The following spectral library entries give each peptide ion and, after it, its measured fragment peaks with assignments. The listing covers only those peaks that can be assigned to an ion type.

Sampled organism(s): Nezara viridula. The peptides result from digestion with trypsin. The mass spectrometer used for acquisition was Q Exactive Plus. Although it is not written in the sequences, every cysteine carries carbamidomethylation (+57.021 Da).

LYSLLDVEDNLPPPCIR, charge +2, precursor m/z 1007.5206
Peak: 201.124 / 30 = internal SL
Peak: 277.153 / 38 = b2
Peak: 346.174 / 43 = b3-H2O
Peak: 642.337 / 168 = y5
Peak: 739.390 / 1000 = y6
Peak: 852.470 / 58 = y7
Peak: 966.516 / 55 = y8
Peak: 1081.536 / 62 = y9
Peak: 1210.579 / 158 = y10
Peak: 1275.633 / 46 = b11
Peak: 1424.686 / 103 = y12
Peak: 1425.682 / 137 = y12 M+1
Confidence: 99%

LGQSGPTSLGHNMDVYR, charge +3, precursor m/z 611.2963
Peak: 136.076 / 119 = Y immonium
Peak: 143.118 / 156 = a2
Peak: 171.112 / 412 = b2
Peak: 173.128 / 35 = internal SL-CO
Peak: 175.119 / 151 = y1
Peak: 186.087 / 126 = internal GQ
Peak: 198.088 / 35 = internal QS-H2O
Peak: 201.123 / 36 = internal SL
Peak: 216.097 / 72 = internal QS
Peak: 271.175 / 38 = a3
Peak: 273.118 / 87 = internal GQS
Peak: 299.171 / 208 = b3
Peak: 338.183 / 76 = y2
Peak: 386.201 / 66 = b4
Peak: 426.198 / 38 = b5-NH3
Peak: 437.249 / 243 = y3
Peak: 467.709 / 112 = y7^2
Peak: 496.221 / 155 = y8^2
Peak: 552.277 / 118 = y4
Peak: 552.765 / 162 = y9^2
Peak: 596.283 / 301 = y10^2
Peak: 646.803 / 116 = y11^2
Peak: 683.319 / 140 = y5
Peak: 695.332 / 627 = y12^2
Peak: 715.332 / 71 = y13-NH3^2
Peak: 723.842 / 675 = y13^2
Peak: 758.352 / 161 = y14-H2O^2
Peak: 758.857 / 167 = y14-H2O^2 M+1
Peak: 767.357 / 1000 = y14^2
Peak: 797.357 / 301 = y6
Peak: 822.380 / 76 = y15-H2O^2
Peak: 822.878 / 263 = y15-NH3^2
Peak: 850.897 / 65 = y16-H2O^2
Peak: 851.387 / 250 = y16-NH3^2
Peak: 859.899 / 464 = y16^2
Peak: 860.399 / 541 = y16^2 M+1
Peak: 934.417 / 229 = y7
Peak: 991.440 / 593 = y8
Peak: 1191.556 / 179 = y10
Confidence: 99%

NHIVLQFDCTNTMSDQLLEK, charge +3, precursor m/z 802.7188
Peak: 216.097 / 155 = internal TN
Peak: 235.082 / 215 = b2-NH3
Peak: 242.149 / 150 = internal LQ
Peak: 252.109 / 781 = b2
Peak: 258.144 / 236 = y2-H2O
Peak: 263.102 / 212 = internal FD
Peak: 276.155 / 245 = y2
Peak: 348.165 / 81 = b3-NH3
Peak: 353.204 / 104 = b6^2
Peak: 365.192 / 791 = b3
Peak: 389.240 / 292 = y3
Peak: 391.160 / 84 = internal QFD
Peak: 444.207 / 132 = internal SDQL
Peak: 447.235 / 106 = b4-NH3
Peak: 464.261 / 823 = b4
Peak: 484.253 / 98 = b8^2
Peak: 502.321 / 145 = y4
Peak: 577.345 / 618 = b5
Peak: 581.281 / 104 = y10-NH3^2
Peak: 613.355 / 88 = y5-NH3
Peak: 630.382 / 224 = y5
Peak: 705.406 / 785 = b6
Peak: 713.329 / 123 = b12-H2O^2
Peak: 722.334 / 109 = b12^2
Peak: 722.837 / 132 = b12^2 M+1
Peak: 745.408 / 254 = y6
Peak: 832.439 / 1000 = y7
Peak: 852.470 / 238 = b7
Peak: 963.479 / 666 = y8
Peak: 967.496 / 361 = b8
Peak: 1064.529 / 474 = y9
Peak: 1127.523 / 123 = b9
Peak: 1160.565 / 125 = y10-H2O
Peak: 1161.544 / 250 = y10-NH3
Peak: 1178.575 / 365 = y10
Peak: 1279.621 / 194 = y11
Confidence: 99%

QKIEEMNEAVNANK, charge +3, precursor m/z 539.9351
Peak: 129.102 / 549 = y1-H2O
Peak: 130.086 / 80 = y1-NH3
Peak: 143.117 / 111 = internal AV-CO
Peak: 147.112 / 213 = y1
Peak: 171.112 / 78 = internal AV
Peak: 186.087 / 136 = internal NA
Peak: 186.123 / 145 = internal VN-CO
Peak: 214.118 / 105 = internal VN
Peak: 215.139 / 180 = internal IE-CO
Peak: 216.097 / 99 = internal NE-CO
Peak: 226.082 / 154 = internal NE-H2O
Peak: 239.149 / 101 = b2-H2O
Peak: 240.133 / 234 = b2-NH3
Peak: 243.134 / 112 = internal IE
Peak: 244.093 / 154 = internal NE
Peak: 244.130 / 126 = y2-NH3
Peak: 261.155 / 336 = y2
Peak: 273.155 / 93 = y5^2
Peak: 285.155 / 120 = internal AVN
Peak: 315.127 / 79 = internal NEA
Peak: 332.192 / 235 = y3
Peak: 353.218 / 109 = b3-NH3
Peak: 372.174 / 77 = internal IEE
Peak: 428.697 / 111 = b7-NH3^2
Peak: 429.207 / 195 = y4-NH3
Peak: 446.235 / 868 = y4
Peak: 482.261 / 94 = b4-NH3
Peak: 492.725 / 110 = b8-H2O^2
Peak: 545.303 / 1000 = y5
Peak: 610.318 / 122 = b5-H2O
Peak: 616.340 / 796 = y6
Peak: 628.331 / 117 = b5
Peak: 745.382 / 409 = y7
Peak: 759.367 / 95 = b6
Peak: 855.394 / 93 = b7-H2O
Peak: 856.392 / 109 = b7-NH3
Peak: 859.423 / 199 = y8
Confidence: 99%

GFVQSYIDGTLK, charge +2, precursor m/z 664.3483
Peak: 101.071 / 107 = Q immonium
Peak: 120.081 / 491 = F immonium
Peak: 129.102 / 101 = y1-H2O
Peak: 130.086 / 55 = y1-NH3
Peak: 136.075 / 103 = Y immonium
Peak: 147.112 / 140 = y1
Peak: 177.102 / 701 = a2
Peak: 201.123 / 41 = internal ID-CO
Peak: 205.097 / 741 = b2
Peak: 216.098 / 48 = internal QS
Peak: 228.134 / 343 = internal VQ
Peak: 229.117 / 38 = internal ID
Peak: 260.196 / 101 = y2
Peak: 304.164 / 253 = b3
Peak: 315.167 / 41 = internal VQS
Peak: 361.244 / 44 = y3
Peak: 387.188 / 30 = internal IDGT
Peak: 418.265 / 335 = y4
Peak: 503.763 / 302 = y9-H2O^2
Peak: 512.767 / 35 = y9^2
Peak: 515.278 / 17 = y5-H2O
Peak: 533.292 / 291 = y5
Peak: 553.297 / 30 = y10-H2O^2
Peak: 628.363 / 29 = y6-H2O
Peak: 646.377 / 288 = y6
Peak: 791.422 / 29 = y7-H2O
Peak: 809.439 / 322 = y7
Peak: 878.455 / 109 = y8-H2O
Peak: 879.446 / 31 = y8-NH3
Peak: 896.470 / 1000 = y8
Peak: 1006.517 / 114 = y9-H2O
Peak: 1007.504 / 361 = y9-NH3
Peak: 1024.529 / 392 = y9
Peak: 1123.599 / 134 = y10
Confidence: 99%